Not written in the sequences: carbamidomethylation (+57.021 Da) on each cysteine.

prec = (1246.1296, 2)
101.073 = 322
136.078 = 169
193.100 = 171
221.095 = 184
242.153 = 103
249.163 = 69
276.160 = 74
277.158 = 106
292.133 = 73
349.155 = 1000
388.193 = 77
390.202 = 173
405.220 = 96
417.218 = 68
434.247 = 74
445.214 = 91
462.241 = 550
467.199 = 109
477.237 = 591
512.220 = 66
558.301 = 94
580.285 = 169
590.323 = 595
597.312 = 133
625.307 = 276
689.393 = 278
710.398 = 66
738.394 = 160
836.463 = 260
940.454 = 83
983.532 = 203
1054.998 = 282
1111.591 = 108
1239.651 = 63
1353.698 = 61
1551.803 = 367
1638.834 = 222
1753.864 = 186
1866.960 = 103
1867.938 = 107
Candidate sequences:
1. GYQLYLDSPTNQQFFVLSNEK | very strong, 99%
Modified residues: none
Chemical formula: C114H167N27O36
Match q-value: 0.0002
Precursor neutral mass: 2490.245 Da
Residues whose order the peaks leave open: G1-Y2, P9-T10, E20-K21
Labelled peaks:
ion	m/z
y2	276.160
y3	390.202
y4	477.237
y5	590.323
y6	689.393
y7	836.463
y8	983.532
y9	1111.591
y10	1239.651
y11	1353.698
y13	1551.803
y14	1638.834
y15	1753.864
y16	1866.960
b2	221.095
b3	349.155
b4	462.241
b5	625.307
b6	738.394
b8	940.454
b4-17	445.214
a2	193.100
a4	434.247
a5	597.312
a6	710.398
internal-QL	242.153
internal-LY-28	249.163
internal-LY	277.158
internal-YQ	292.133
internal-YQL	405.220
imm. Q	101.073
imm. Y	136.078

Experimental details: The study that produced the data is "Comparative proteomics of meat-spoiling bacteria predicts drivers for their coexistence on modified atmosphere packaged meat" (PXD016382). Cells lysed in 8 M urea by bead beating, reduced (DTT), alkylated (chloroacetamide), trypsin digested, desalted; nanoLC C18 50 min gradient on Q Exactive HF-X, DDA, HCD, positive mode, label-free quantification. Experimental condition: material: bacterial cells; medium: meat simulation medium; time: exponential growth phase. Digestion of the proteins employed trypsin. Instrument used: Q Exactive HF-X. Fragmentation used: HCD.